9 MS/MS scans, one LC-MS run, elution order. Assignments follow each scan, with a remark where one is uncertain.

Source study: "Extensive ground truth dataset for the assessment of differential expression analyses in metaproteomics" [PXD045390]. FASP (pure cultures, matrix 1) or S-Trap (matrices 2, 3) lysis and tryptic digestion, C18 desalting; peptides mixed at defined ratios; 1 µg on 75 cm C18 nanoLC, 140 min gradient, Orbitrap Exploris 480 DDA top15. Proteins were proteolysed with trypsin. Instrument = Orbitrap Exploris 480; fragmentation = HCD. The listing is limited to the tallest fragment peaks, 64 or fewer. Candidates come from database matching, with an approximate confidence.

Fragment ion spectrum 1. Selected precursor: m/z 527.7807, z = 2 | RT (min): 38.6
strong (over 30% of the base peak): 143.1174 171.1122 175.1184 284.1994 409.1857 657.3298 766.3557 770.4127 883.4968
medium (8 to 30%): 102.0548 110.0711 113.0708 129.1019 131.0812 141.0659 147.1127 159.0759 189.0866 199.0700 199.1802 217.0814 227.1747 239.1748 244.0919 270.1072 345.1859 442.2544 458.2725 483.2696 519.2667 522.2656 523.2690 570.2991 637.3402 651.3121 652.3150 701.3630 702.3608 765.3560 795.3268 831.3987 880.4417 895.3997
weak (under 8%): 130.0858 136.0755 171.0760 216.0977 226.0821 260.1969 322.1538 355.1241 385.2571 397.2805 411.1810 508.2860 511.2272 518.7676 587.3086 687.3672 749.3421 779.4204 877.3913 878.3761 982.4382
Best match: no confident match

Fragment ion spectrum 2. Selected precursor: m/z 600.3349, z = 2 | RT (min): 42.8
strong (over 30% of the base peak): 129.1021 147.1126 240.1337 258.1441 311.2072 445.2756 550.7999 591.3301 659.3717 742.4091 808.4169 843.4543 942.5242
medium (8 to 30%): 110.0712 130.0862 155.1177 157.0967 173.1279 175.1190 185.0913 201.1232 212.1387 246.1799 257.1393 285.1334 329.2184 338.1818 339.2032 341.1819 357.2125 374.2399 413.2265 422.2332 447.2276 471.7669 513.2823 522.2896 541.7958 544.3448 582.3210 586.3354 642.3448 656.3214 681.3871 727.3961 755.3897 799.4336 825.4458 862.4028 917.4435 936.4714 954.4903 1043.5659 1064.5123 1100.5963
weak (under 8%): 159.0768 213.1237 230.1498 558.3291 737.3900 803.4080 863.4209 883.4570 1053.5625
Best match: LSAPATTQPSVK (40%)
Fragment ions: y1 (147.11); y2 (246.18); y5 (558.33); y6 (659.37); b2 (201.12); b7 (642.34); b10 (954.49); b11 (1053.56); y1-18 (129.10); y1-17 (130.09); y7-18 (742.41); b10-18 (936.47); a2 (173.13); parent-18^2 (591.33); int APA (240.13); int APAT (341.18)

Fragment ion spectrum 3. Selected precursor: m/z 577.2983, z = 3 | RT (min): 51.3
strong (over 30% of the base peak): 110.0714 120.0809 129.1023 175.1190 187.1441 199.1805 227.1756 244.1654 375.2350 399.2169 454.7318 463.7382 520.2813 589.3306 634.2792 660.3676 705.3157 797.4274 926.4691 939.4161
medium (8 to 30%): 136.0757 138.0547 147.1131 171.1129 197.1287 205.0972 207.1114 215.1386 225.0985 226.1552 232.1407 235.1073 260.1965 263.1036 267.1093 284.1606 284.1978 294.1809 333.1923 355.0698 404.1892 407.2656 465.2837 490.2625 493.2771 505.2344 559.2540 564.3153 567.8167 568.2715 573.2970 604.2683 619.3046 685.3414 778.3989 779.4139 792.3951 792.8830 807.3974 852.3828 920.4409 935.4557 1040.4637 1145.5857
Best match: unknown
Several fragments fit a peptide of similar m/z: LLEHAVDTVR [z=2] - y1 (175.12); b2 (227.18); y3 (375.24); y4 (490.26); b4 (493.28); b5 (564.32); y5 (589.33); y6 (660.37); y7 (797.43); y8 (926.47)

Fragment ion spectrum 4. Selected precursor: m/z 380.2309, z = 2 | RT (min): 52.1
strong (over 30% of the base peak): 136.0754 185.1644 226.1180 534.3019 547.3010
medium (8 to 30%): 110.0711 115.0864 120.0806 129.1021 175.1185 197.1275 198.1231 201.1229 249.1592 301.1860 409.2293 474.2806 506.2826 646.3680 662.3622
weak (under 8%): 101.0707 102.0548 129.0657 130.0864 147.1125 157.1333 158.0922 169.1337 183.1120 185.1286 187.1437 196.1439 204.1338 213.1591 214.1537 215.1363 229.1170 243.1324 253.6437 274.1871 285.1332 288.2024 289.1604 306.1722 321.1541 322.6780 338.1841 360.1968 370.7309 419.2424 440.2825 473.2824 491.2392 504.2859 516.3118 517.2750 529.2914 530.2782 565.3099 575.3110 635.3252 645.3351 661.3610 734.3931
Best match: LVAGMIR (75%)
Fragment ions: y1 (175.12); y2 (288.20); y3 (419.24); y5 (547.30); y6 (646.37); b2 (213.16); y1-17 (158.09); y5-17 (530.28); a2 (185.16)
Probable second peptide in the scan: YLEVEPPHR [z=3] - y3 (409.23); y4 (506.28); y5 (635.33); y6 (734.39)

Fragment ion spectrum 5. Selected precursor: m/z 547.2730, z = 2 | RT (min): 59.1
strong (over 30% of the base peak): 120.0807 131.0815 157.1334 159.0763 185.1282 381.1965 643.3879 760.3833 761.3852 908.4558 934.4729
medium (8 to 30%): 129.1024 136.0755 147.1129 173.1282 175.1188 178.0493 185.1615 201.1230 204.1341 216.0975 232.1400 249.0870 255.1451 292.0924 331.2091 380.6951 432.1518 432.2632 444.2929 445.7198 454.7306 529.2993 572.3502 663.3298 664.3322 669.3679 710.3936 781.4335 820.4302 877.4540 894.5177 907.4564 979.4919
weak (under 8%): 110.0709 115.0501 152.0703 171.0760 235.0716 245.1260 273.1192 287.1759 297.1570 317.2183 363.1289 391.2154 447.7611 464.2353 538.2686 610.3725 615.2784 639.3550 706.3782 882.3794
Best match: NC(cam)LDFLVGR (80%)
Fragment ions: y1 (175.12); y2 (232.14); y3 (331.21); y4 (444.29); y8 (979.49); parent-18^2 (538.27); immonium F (120.08)
Probable second peptide in the scan: SIIAAHDVLR [z=2] - b2 (201.12); y5 (639.36); y6 (710.39); y7 (781.43); y8 (894.52)

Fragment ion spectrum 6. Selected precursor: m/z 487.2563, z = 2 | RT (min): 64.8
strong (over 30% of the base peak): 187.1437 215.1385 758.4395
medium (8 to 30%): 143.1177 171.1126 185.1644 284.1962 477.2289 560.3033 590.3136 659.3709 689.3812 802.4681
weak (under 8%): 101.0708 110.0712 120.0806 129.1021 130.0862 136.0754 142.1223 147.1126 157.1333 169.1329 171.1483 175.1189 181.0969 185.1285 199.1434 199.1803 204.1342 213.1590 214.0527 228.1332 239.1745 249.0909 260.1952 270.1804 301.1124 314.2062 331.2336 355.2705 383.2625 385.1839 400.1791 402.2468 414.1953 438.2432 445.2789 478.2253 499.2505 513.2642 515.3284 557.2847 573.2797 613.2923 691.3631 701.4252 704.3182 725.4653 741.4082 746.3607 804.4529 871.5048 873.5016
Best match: no reliable match
Several fragments fit a peptide of similar m/z: VALVLGSEGK [z=2] - y1 (147.11); b2 (171.11); y2 (204.13); b3 (284.20); b4 (383.26); y5 (477.23); y6 (590.31); y7 (689.38); y8 (802.47); y9 (873.50)

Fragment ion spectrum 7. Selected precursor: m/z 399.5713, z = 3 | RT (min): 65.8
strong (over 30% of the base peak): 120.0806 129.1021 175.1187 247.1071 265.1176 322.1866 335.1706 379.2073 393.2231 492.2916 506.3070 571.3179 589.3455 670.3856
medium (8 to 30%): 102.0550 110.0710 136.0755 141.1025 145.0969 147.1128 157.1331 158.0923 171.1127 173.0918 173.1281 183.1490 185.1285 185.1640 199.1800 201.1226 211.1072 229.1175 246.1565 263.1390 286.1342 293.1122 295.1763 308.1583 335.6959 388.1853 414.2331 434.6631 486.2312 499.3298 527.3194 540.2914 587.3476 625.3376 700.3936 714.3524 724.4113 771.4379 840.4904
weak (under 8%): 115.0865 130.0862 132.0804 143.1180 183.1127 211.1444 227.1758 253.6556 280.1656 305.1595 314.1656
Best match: KIDGIPGLLDR (70%)
Fragment ions: y1 (175.12); y6 (670.39); y6^2 (335.70); y8 (840.49); b4 (414.23); b5 (527.32); y1-17 (158.09)

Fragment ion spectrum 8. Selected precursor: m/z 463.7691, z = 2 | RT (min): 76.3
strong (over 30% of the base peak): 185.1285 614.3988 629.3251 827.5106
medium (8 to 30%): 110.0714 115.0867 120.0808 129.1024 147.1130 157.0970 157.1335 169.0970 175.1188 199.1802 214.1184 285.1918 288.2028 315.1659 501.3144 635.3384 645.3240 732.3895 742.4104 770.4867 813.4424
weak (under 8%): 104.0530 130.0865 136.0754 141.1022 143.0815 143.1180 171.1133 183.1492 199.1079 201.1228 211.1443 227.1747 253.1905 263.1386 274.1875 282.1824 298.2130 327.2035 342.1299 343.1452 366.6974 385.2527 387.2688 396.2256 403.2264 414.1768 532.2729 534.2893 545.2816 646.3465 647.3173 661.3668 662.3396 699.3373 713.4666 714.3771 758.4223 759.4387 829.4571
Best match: LAIPEDLR (98%)
Precursor error: +0.4 ppm
Share of listed intensity explained: 37%
Cleavages seen: 7 of 7
Fragment ions: y1 (175.12); y2 (288.20); y3 (403.23); y4 (532.27); y5 (629.33); y5^2 (315.17); y6 (742.41); y7 (813.44); b2 (185.13); b3 (298.21); a2 (157.13); int AIP (282.18); int PED (342.13)
Probable second peptide in the scan: VGGVLNIVR [z=2] - b2 (157.10); b3 (214.12); y2 (274.19); y3 (387.27); y4 (501.31); y5 (614.40); y6 (713.47); y7 (770.49); y8 (827.51)

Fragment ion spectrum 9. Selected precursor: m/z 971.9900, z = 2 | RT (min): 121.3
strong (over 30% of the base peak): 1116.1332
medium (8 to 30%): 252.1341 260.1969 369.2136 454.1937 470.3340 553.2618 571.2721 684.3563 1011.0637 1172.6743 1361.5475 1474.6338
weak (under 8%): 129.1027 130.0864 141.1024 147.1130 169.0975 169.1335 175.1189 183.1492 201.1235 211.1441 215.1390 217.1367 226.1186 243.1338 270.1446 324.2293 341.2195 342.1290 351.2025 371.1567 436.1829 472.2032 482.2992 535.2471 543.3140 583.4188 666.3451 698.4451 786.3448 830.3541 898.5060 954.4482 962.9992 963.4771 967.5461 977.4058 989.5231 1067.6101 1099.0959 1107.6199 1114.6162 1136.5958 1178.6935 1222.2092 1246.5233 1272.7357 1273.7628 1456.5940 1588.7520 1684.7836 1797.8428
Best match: VSLALDC(cam)GPGWMLPDAIK (55%); or EIDNLVVYYKERC(cam)NK (20%)
The evidence is split between these peptides.
Fragment ions (best match): y1 (147.11); y2 (260.20); y5 (543.31); y1-18 (129.10); y1-17 (130.09); b2-18 (169.10); parent-18^2 (963.00); parent-17^2 (963.48)
Probable second peptide in the scan: SDPATVIPLPQPVLLPVESSAERFPVR [z=3] - y1 (175.12); b4 (371.16); b5 (472.20); b6 (571.27); b7 (684.36)